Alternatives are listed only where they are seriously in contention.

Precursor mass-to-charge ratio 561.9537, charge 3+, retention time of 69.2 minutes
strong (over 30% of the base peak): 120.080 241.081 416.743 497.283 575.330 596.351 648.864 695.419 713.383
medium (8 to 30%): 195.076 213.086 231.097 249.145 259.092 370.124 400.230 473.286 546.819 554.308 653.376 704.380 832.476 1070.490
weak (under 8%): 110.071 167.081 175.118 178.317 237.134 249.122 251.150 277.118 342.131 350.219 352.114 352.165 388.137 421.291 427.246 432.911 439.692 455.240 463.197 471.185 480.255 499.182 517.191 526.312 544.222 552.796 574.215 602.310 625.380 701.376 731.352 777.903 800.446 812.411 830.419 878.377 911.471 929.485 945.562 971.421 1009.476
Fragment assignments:
y1 175.118
y3 400.230
y4 497.283
y4++ 249.145
y5 596.351
y6 695.419
y7 832.476
y7++ 416.743
y8 945.562
y8++ 473.286
y9++ 546.819
y10++ 575.330
y11++ 648.864
y11+++ 432.911
y12++ 713.383
y13++ 777.903
b2 259.092
b3 388.137
y4-NH3 480.255
y12-H2O++ 704.380
b2-H2O 241.081
b3-H2O 370.124
b4-H2O 517.191
b5-H2O 574.215
b8-H2O 971.421
b9-H2O 1070.490
a2 231.097
int. HV 237.134
int. EF-CO 249.122
int. LH 251.150
int. EF 277.118
int. LHV 350.219
int. FGF 352.165
int. GFLH 455.240
imm H 110.071
imm F 120.080
Peptide: EEEFGFLHVVPPQR (confidence 0.99)
Mass error: -1.4 ppm
Observed mass: 1682.839 Da
Order not fixed by the main ion series: P12-Q13

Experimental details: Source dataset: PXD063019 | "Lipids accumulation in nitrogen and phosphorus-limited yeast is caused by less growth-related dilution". The study's record names Yarrowia lipolytica and Rhodotorula toruloides. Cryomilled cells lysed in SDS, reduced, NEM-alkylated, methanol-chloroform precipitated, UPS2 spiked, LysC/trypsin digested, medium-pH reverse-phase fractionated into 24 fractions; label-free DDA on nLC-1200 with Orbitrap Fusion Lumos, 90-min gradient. Conditions of this sample: strain: IFO0880; material: cells; method: label-free data-dependent acquisition, Orbitrap Fusion Lumos. The enzyme used for digestion was trypsin. Fragment ions were generated by HCD.